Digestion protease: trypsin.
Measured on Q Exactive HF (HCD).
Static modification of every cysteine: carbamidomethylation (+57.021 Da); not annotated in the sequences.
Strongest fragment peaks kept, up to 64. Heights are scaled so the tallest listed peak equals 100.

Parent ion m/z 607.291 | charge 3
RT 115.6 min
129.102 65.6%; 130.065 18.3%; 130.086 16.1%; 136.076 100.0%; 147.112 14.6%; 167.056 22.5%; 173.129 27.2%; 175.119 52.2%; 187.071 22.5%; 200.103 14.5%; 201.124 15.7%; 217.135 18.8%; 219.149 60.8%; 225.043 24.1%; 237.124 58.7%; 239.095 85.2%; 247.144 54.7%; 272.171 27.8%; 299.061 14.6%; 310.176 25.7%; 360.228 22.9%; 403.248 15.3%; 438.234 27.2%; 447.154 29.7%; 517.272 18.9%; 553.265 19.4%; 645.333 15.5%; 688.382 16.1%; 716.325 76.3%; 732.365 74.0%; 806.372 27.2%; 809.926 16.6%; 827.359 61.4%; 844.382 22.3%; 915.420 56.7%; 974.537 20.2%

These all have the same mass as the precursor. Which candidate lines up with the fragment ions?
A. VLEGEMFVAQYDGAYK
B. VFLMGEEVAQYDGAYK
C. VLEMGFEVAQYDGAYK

Final answer: B, VFLMGEEVAQYDGAYK. b and y ion matches: 8 for A, 10 for B and 8 for C.

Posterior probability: 99%
Marked peaks: 129.102 = y1-H2O | 130.086 = y1-NH3 | 136.076 = imm. Y | 147.112 = y1 | 187.071 = internal-GE | 200.103 = internal-AQ | 219.149 = a2 | 247.144 = b2 | 310.176 = y2 | 360.228 = b3 | 438.234 = y4 | 447.154 = internal-MGEE | 553.265 = y5 | 716.325 = y6 | 806.372 = b7 | 827.359 = y7-NH3 | 844.382 = y7 | 915.420 = y8